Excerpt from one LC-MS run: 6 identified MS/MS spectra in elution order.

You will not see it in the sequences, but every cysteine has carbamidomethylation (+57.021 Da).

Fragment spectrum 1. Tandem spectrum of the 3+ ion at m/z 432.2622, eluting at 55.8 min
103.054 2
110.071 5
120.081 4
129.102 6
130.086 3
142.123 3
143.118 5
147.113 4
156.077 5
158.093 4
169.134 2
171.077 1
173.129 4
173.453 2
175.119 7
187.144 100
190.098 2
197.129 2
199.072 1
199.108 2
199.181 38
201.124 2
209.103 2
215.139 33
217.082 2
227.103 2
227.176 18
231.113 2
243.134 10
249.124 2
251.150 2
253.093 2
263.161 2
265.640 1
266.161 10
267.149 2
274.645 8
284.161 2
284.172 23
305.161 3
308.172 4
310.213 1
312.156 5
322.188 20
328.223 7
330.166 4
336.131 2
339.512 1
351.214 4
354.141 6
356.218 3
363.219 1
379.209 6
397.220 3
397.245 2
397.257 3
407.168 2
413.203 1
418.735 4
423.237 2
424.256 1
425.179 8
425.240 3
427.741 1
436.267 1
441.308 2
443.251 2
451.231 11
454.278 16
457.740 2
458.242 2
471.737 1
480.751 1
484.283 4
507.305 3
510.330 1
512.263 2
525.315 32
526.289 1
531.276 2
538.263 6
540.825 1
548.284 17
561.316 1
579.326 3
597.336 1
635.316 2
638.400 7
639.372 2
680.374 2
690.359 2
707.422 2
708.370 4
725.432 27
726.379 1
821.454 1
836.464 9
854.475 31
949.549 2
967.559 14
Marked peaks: {"187.144": "a2", "199.181": "int. LI-CO", "215.139": "b2", "525.315": "y5", "854.475": "y8", "725.432": "y7", "284.172": "y2", "227.176": "int. LI", "454.278": "y4", "967.559": "y9", "266.161": "y2-H2O", "243.134": "int. LE", "836.464": "y8-H2O", "638.400": "y6", "328.223": "b3", "129.102": "y1-H2O", "379.209": "int. AGLH", "312.156": "int. LES-H2O", "110.071": "H immonium", "484.283": "y9++", "147.113": "y1", "330.166": "int. LES", "418.735": "y8-H2O++", "308.172": "int. GLH", "173.129": "int. SI-CO", "356.218": "int. ILE", "130.086": "y1-NH3", "397.257": "y3", "707.422": "y7-H2O", "263.161": "y5++", "251.150": "int. LH", "217.082": "int. ES", "197.129": "b2-H2O", "443.251": "int. ILES", "441.308": "b4", "201.124": "int. SI", "949.549": "y9-H2O", "639.372": "b6-H2O", "199.072": "int. ES-H2O", "540.825": "y10++", "363.219": "y7++", "427.741": "y8++", "436.267": "y4-H2O", "310.213": "b3-H2O"}
Top hit: TLILESIAGLHK
Posterior probability: 99%
Next best: nothing close
Modified residues: none; Chemical formula: C59H103N15O17; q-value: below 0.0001; Protein: Molybdenum transport ATP-binding protein ModC (SMUL_2867, A0AA86APM6); Residues the ladder does not order: T1-L2

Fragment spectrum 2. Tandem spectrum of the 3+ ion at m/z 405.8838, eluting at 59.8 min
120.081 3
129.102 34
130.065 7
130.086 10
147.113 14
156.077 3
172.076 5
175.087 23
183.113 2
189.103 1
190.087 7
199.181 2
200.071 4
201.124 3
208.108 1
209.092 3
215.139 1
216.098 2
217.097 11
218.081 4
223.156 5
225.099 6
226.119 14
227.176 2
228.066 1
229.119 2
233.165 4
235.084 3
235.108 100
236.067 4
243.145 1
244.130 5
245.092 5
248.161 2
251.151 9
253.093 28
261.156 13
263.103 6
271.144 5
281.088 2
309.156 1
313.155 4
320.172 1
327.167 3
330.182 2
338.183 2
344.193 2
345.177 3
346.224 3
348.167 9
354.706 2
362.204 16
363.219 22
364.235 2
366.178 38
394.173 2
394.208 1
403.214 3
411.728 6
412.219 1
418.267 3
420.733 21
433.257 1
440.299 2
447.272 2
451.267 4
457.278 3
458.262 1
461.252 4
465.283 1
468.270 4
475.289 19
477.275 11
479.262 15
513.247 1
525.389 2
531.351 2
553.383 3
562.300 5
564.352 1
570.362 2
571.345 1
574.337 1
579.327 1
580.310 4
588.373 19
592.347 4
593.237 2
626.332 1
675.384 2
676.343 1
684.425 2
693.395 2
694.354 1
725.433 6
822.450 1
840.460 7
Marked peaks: {"235.108": "a2", "366.178": "int. IDH", "129.102": "y1-H2O", "253.093": "int. DH", "363.219": "y6++", "420.733": "y7++", "588.373": "y5", "475.289": "y4", "362.204": "y3", "479.262": "int. IDHL", "147.113": "y1", "261.156": "y2", "477.275": "y8++", "130.086": "y1-NH3", "251.151": "int. HL", "840.460": "y7", "411.728": "y7-H2O++", "725.433": "y6", "225.099": "int. DH-CO", "263.103": "b2", "244.130": "y2-NH3", "223.156": "int. HL-CO", "245.092": "b2-H2O", "468.270": "y8-H2O++", "457.278": "y4-H2O", "201.124": "int. ID-CO", "120.081": "F immonium", "345.177": "y3-NH3", "364.235": "int. HLL", "227.176": "int. LL", "229.119": "int. ID", "216.098": "int. TN", "199.181": "int. LL-CO", "570.362": "y5-H2O", "354.706": "y6-NH3++", "344.193": "y3-H2O", "412.219": "y7-NH3++", "458.262": "y4-NH3", "465.283": "int. HLLT", "571.345": "y5-NH3", "513.247": "int. FIDH", "243.145": "y2-H2O", "822.450": "y7-H2O", "215.139": "int. LT"}
Top hit: DFIDHLLTNK
Posterior probability: 99%
Next best: nothing close
Modified residues: none; Chemical formula: C55H86N14O17; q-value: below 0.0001; Protein: Fumarate reductase flavoprotein subunit (frdA, A0AA86AJI6); Residues the ladder does not order: D1-F2

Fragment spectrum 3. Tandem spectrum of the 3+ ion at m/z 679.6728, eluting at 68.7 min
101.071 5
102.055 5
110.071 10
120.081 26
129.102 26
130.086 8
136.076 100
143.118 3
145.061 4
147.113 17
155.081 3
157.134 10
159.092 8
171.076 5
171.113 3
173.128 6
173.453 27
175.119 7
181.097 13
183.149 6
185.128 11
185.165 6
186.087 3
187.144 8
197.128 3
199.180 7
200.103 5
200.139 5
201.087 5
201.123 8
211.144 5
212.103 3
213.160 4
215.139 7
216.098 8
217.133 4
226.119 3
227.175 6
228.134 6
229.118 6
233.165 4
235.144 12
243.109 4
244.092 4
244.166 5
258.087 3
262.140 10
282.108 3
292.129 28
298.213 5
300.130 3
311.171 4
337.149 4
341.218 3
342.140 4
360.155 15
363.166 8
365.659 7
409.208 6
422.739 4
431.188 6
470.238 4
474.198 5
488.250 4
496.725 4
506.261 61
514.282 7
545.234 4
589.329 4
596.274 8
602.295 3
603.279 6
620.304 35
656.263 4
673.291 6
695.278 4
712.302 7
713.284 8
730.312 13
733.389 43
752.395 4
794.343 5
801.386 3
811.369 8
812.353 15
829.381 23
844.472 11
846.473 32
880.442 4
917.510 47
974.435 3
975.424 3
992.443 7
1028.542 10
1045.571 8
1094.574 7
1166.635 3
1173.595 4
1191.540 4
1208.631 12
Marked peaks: {"917.510": "y9", "846.473": "y8", "120.081": "F immonium", "129.102": "y1-H2O", "147.113": "y1", "1028.542": "y11-NH3", "262.140": "y2", "130.086": "y1-NH3", "1045.571": "y11", "514.282": "y11-H2O++", "992.443": "b10", "102.055": "E immonium", "1191.540": "b13", "1173.595": "y13", "974.435": "b10-H2O"}
Top hit: GTCILFGDGAGAAIIGATEDK
Posterior probability: 90%
Next best: nothing close
Modified residues: only the fixed ones; Chemical formula: C87H141N23O31S; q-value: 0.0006; Protein: Beta-ketoacyl-[acyl-carrier-protein] synthase III (fabH, A0AA86DYF7); Residues the ladder does not order: G1-D8, G9-A10, G11-A12, I14-E19

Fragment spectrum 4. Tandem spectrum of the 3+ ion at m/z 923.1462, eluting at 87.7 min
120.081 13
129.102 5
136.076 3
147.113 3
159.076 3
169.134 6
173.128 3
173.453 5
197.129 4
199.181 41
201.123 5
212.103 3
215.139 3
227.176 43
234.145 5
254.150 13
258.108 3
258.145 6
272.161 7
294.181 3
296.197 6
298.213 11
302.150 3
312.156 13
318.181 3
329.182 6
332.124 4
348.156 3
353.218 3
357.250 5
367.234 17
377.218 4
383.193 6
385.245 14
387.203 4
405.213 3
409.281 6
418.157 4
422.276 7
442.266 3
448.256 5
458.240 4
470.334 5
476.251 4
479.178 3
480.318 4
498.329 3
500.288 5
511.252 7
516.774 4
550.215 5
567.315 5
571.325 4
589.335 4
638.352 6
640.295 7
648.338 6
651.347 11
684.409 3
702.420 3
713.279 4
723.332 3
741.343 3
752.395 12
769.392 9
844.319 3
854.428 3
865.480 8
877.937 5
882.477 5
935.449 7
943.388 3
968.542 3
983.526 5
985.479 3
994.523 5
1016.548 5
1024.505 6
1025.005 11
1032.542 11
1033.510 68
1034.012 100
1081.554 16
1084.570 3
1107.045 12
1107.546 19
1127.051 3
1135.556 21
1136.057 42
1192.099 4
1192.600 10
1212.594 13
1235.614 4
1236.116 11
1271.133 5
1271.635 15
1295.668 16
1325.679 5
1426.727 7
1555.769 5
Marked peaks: {"1034.012": "y19++ isotope", "1033.510": "y19++", "227.176": "b2", "1136.057": "y21++ isotope", "199.181": "a2", "1135.556": "y21++", "1107.546": "y20++ isotope", "367.234": "b4-H2O", "1081.554": "y10", "385.245": "b4", "312.156": "int. PVD", "254.150": "int. LAS-H2O", "1212.594": "y11", "120.081": "F immonium", "1107.045": "y20++", "752.395": "y7", "651.347": "y6", "1236.116": "y23++ isotope", "298.213": "b3", "1025.005": "y19-NH3++", "1192.600": "y22++ isotope", "865.480": "y8", "1426.727": "y13", "935.449": "y17++", "422.276": "y3", "640.295": "int. PVDAQE", "511.252": "int. PVDAQ", "272.161": "int. LAS", "383.193": "int. PVDA", "1024.505": "y19-H2O++", "258.145": "int. SLG", "329.182": "int. ASLG", "169.134": "int. PV-CO", "994.523": "y9", "1325.679": "y12", "357.250": "a4", "877.937": "y16++", "129.102": "y1-H2O", "201.123": "int. SL", "1271.133": "y24++", "1555.769": "y14", "470.334": "a5", "1235.614": "y23++", "1192.099": "y22++", "197.129": "int. PV", "480.318": "b5-H2O", "173.128": "int. SL-CO", "147.113": "y1", "302.150": "int. GFP", "294.181": "y2", "318.181": "int. LGF", "405.213": "int. SLGF", "702.420": "b7", "684.409": "b7-H2O", "1127.051": "y21-NH3++", "258.108": "int. QE", "498.329": "b5", "159.076": "int. AS", "215.139": "int. TL"}
Top hit: ILASLGFPVDAQETLMSELTGGDKFK
Posterior probability: 99%
Next best: nothing close
Modified residues: none; Chemical formula: C124H199N29O40S; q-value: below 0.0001; Protein: Probable ATP-binding protein YbiT (SMUL_2380, A0AA86AMT7); Residues the ladder does not order: P8-V9, A11-Q12, G21-D23

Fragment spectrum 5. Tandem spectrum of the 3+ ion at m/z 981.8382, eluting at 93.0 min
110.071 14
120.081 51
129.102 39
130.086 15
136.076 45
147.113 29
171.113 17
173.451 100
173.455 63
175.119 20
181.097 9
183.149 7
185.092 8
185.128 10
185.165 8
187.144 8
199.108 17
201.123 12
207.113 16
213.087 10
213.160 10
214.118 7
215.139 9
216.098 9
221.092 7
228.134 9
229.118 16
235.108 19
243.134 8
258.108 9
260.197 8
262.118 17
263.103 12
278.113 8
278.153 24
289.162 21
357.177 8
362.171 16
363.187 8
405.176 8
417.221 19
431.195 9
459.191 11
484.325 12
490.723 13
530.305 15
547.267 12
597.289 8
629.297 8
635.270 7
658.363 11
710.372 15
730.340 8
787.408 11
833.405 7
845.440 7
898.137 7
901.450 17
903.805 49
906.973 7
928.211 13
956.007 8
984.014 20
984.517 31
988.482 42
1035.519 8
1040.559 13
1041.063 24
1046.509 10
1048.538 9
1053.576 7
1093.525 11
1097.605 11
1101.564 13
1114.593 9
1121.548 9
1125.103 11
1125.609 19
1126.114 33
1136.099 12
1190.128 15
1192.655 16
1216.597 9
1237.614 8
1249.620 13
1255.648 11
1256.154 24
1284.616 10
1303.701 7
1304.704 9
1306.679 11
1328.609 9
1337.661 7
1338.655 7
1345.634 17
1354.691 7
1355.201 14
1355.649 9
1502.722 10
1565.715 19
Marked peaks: {"120.081": "F immonium", "903.805": "y25+++", "136.076": "Y immonium", "129.102": "y1-H2O", "1126.114": "y21++", "984.517": "y18++", "147.113": "y1", "1041.063": "y19++", "1256.154": "y23++", "278.153": "y2", "235.108": "b2", "262.118": "y4-NH3++", "207.113": "a2", "130.086": "y1-NH3", "1355.201": "y25++", "1306.679": "y24++", "1097.605": "y20++", "459.191": "int. PTME", "228.134": "int. GVA", "431.195": "int. MEGL", "629.297": "int. PTMEGL", "956.007": "y17++", "1338.655": "y11-NH3 isotope", "1354.691": "y11", "1337.661": "y11-NH3"}
Top hit: FSPTMEGLLGVATLATGRPVYLEFDMK
Posterior probability: 90%
Next best: nothing close
Modified residues: none; Chemical formula: C134H211N31O39S2; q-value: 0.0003; Protein: Aldehyde oxidoreductase (SMUL_2101, A0AA86AMD8); Residues the ladder does not order: F1-S2, M5-E6, V11-T16, G17-D25

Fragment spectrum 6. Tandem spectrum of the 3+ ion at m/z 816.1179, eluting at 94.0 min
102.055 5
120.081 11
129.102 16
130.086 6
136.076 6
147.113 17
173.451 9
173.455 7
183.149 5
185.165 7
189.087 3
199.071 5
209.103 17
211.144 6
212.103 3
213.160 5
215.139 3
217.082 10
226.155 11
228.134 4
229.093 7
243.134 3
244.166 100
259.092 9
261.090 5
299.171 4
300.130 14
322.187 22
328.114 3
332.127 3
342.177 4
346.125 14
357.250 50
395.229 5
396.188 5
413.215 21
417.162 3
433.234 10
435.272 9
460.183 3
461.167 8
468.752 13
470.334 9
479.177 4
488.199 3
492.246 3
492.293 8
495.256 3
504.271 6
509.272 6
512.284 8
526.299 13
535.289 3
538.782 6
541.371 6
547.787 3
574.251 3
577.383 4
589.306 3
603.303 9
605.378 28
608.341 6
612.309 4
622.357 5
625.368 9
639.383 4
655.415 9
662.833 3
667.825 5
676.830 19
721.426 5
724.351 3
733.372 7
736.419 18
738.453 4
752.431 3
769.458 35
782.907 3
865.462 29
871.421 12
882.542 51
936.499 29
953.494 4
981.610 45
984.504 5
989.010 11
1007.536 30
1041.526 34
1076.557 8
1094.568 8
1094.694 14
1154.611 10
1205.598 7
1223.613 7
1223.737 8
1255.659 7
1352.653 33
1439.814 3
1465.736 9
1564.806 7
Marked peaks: {"244.166": "y2", "882.542": "y8", "357.250": "y3", "981.610": "y9", "769.458": "y7", "1352.653": "b13", "1007.536": "b10", "936.499": "b9", "865.462": "b8", "605.378": "b6", "322.187": "b3", "413.215": "int. INNA", "676.830": "b13++", "736.419": "b7", "147.113": "y1", "209.103": "b2", "129.102": "y1-H2O", "300.130": "int. NNA", "346.125": "int. SEE", "1094.694": "y10", "468.752": "b9++", "989.010": "b19++", "226.155": "y2-H2O", "433.234": "b8++", "217.082": "int. SE", "435.272": "b4", "1465.736": "b14", "655.415": "y6", "603.303": "b12-H2O++", "470.334": "y4", "259.092": "int. EE", "1076.557": "b11-H2O", "492.293": "b5", "1223.737": "y11", "1094.568": "b11", "185.165": "int. IV-CO", "1564.806": "b15", "229.093": "int. NN", "1205.598": "b12-H2O", "733.372": "b14++", "1223.613": "b12", "211.144": "int. LP", "504.271": "b10++", "541.371": "y5", "130.086": "y1-NH3", "538.782": "b11-H2O++", "213.160": "int. IV", "667.825": "b13-H2O++", "199.071": "int. SE-H2O", "102.055": "E immonium", "183.149": "int. LP-CO", "261.090": "int. ME", "299.171": "int. NAI", "577.383": "a6", "953.494": "b18++", "612.309": "b12++", "342.177": "int. INN", "228.134": "int. IN", "782.907": "b15++", "417.162": "int. ASEE", "328.114": "int. SEE-H2O", "215.139": "int. EI-CO", "752.431": "y7-NH3", "547.787": "b11++", "332.127": "int. MEA", "1439.814": "y13", "243.134": "int. EI", "189.087": "int. SE-CO"}
Top hit: AHILGLMEAASEEIVINNAILPK
Posterior probability: 99%
Next best: nothing close
Modified residues: none; Chemical formula: C109H184N28O33S; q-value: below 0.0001; Protein: Polyribonucleotide nucleotidyltransferase (pnp, A0AA86DXI2); Residues the ladder does not order: A1-H2

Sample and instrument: Species listed for the study: Sulfurospirillum multivorans and Sulfurospirillum cavolei NBRC 109482. Conditions of this sample: material: cells; extract: crude extract, short SDS gel cleanup. Digestion of the proteins employed trypsin. Measured on Orbitrap Fusion (HCD).